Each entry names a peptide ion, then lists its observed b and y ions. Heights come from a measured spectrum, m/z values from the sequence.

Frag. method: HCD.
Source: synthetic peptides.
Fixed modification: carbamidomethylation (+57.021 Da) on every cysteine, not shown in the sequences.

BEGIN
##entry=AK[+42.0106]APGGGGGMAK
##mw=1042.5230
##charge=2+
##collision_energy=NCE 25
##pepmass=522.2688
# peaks
147.1128 10 y1
242.1499 639 b2
313.1870 649 b3
366.1789 70 y9²⁺
401.6974 90 y10²⁺
486.7502 30 y11²⁺
577.2762 20 y7
634.2977 40 y8
731.3505 999 y9
802.3876 519 y10
END

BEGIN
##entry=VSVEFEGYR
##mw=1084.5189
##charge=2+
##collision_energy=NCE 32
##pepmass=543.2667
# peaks
175.1190 70 y1
187.1077 410 b2
286.1761 30 b3
336.1610 20 y5²⁺
338.1823 20 y2
395.2037 290 y3
415.2187 30 b4
450.2165 30 y7²⁺
524.2463 230 y4
671.3148 859 y5
800.3574 999 y6
899.4258 639 y7
986.4578 669 y8
END

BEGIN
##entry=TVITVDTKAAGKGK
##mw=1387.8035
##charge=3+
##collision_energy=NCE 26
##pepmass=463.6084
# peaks
201.1234 549 b2
204.1343 40 y2
314.2074 40 b3
380.7374 90 y8²⁺
389.2507 10 y4
438.2509 30 y9²⁺
460.2878 10 y5
487.7851 100 y10²⁺
529.2980 30 b11²⁺
531.3250 30 y6
538.3090 290 y11²⁺
594.8510 999 y12²⁺
644.3852 30 y13²⁺
760.4676 10 y8
875.4945 20 y9
974.5629 10 y10
END

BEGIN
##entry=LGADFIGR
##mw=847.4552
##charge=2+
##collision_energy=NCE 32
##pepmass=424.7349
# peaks
171.1128 370 b2
175.1190 80 y1
232.1404 120 y2
242.1499 40 b3
345.2245 150 y3
357.1768 30 b4
492.2929 490 y4
504.2453 20 b5
607.3198 300 y5
678.3569 310 y6
735.3784 999 y7
END